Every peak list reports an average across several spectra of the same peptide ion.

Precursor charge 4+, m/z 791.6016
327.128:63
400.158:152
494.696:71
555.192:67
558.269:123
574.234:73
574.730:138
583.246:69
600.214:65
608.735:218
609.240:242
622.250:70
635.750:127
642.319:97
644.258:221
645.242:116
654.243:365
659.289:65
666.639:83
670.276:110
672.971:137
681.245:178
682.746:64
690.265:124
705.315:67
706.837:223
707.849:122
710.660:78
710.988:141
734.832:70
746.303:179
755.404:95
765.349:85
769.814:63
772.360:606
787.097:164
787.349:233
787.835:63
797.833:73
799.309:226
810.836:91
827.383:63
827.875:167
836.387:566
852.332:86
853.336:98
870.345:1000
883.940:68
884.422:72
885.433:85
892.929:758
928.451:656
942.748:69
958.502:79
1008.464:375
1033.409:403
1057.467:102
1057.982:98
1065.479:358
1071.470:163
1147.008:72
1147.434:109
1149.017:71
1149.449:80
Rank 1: THTGASDEAYN[Deamidated]C[Carbamidomethyl]ALQMEDEAGRPGFHLGK
Assignment confidence: 0.90
Mods: deamidation on N11 and carbamidomethylation on C12 | Monoisotopic mass: 3162.3771 Da | Cleavages seen: 12 of 28
Fragment annotation: b9 (870.345), y16^2 (892.929), y17^2 (928.451), y14^2 (772.360), y15^2 (836.387), b10 (1033.409), y18^2 (1008.464), p-NH3^4 (787.349), b8 (799.309), y13^2 (706.837), b13-H2O^2 (681.245), y15-NH3^2 (827.875), p-H2O^4 (787.097), b8^2 (400.158), y19^3 (710.988), b11^2 (574.730), b13^2 (690.265), b7 (670.276), y19-NH3^2 (1057.467), y19-NH3^2 13C (1057.982), y12^2 (642.319), y7 (755.404), b15^2 (810.836), b9-H2O (852.332), y20^3 (765.349), y16-NH3^2 (884.422), y16-H2O^2 (883.940), y15-H2O^2 (827.383)

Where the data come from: The sample under study is from Zea mays. Fragmentation was done with CID.